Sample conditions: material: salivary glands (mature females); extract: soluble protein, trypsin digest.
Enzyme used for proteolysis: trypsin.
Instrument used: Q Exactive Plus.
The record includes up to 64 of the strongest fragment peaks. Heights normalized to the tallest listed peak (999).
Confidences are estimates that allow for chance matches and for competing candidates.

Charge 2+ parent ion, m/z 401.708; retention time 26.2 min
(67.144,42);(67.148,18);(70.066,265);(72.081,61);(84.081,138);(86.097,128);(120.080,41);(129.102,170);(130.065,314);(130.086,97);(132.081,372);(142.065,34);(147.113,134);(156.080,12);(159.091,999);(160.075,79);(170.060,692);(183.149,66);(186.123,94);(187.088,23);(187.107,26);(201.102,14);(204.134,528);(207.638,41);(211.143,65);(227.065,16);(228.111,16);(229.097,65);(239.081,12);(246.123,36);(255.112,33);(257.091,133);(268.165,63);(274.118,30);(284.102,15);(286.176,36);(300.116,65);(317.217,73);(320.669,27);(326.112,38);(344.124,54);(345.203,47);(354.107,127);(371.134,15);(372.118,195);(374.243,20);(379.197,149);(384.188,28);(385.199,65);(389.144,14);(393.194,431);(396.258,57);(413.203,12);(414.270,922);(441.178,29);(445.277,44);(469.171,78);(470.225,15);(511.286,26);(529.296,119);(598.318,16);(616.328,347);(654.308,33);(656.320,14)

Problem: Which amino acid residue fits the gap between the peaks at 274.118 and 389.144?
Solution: Peak-to-peak difference 115.026; matches aspartate (D), residue mass 115.027.

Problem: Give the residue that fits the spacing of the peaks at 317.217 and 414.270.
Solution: Observed 97.053, residue mass 97.053, matched to proline (P).

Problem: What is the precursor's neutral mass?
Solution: A neutral mass of 801.401 Da follows from (m/z − 1.00728) × 2.

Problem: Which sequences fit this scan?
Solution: {"WSDPLGK": "firm, 99%"}

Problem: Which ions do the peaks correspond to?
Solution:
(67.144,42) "?";(67.148,18) "?";(70.066,265) "Imm-P";(72.081,61) "?";(84.081,138) "Imm-K-NH3";(86.097,128) "Imm-L/I";(120.080,41) "?";(129.102,170) "y1-H2O";(130.065,314) "?";(130.086,97) "y1-NH3";(132.081,372) "?";(142.065,34) "?";(147.113,134) "y1";(156.080,12) "?";(159.091,999) "Imm-W";(160.075,79) "?";(170.060,692) "?";(183.149,66) "PL-CO internal";(186.123,94) "y2-H2O";(187.088,23) "?";(187.107,26) "y2-NH3";(201.102,14) "?";(204.134,528) "y2";(207.638,41) "y4++";(211.143,65) "PL internal";(227.065,16) "?";(228.111,16) "?";(229.097,65) "?";(239.081,12) "?";(246.123,36) "a2";(255.112,33) "?";(257.091,133) "?";(268.165,63) "PLG internal";(274.118,30) "b2";(284.102,15) "?";(286.176,36) "?";(300.116,65) "SDP internal";(317.217,73) "y3";(320.669,27) "?";(326.112,38) "?";(344.124,54) "?";(345.203,47) "?";(354.107,127) "?";(371.134,15) "b3-H2O";(372.118,195) "?";(374.243,20) "?";(379.197,149) "?";(384.188,28) "?";(385.199,65) "?";(389.144,14) "b3";(393.194,431) "precursor-NH3++";(396.258,57) "y4-H2O";(413.203,12) "SDPL internal";(414.270,922) "y4";(441.178,29) "?";(445.277,44) "?";(469.171,78) "?";(470.225,15) "?";(511.286,26) "y5-H2O";(529.296,119) "y5";(598.318,16) "y6-H2O";(616.328,347) "y6";(654.308,33) "?";(656.320,14) "?"